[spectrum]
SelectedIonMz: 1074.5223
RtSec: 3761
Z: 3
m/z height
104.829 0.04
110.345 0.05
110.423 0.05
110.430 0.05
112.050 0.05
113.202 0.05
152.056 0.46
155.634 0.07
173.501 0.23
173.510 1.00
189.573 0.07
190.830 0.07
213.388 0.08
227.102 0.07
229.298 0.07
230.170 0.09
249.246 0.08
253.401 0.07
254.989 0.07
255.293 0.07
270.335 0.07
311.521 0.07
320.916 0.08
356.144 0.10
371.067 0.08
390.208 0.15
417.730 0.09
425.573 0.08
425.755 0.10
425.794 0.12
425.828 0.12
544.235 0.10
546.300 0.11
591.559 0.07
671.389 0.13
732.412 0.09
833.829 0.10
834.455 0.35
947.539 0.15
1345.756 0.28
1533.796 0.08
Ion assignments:
  834.455 b5
  1345.756 b10
  390.208 y3
  947.539 b6
  671.389 b4
  546.300 y5
  356.144 int PEE
  230.170 tag ion
Interpretation: [+229.1629]-VLDNYLTSPLPEEVDETSAEDEGVSQR, probability 60%
Observed mass: 3220.545 Da

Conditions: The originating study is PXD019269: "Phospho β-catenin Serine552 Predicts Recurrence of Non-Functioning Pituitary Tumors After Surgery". Organism(s): Homo sapiens. Sample details: material: pituitary tumour tissue; clinical group: non-functioning pituitary tumour; extract: TiO2 phosphopeptide enrichment; tmt channels: non-invasive/non-recurrent (126), invasive (127, 129), recurrent (130); fraction: bRPLC fraction 3. Cleavage enzyme: trypsin. Instrument: LTQ Orbitrap (fragmentation by HCD).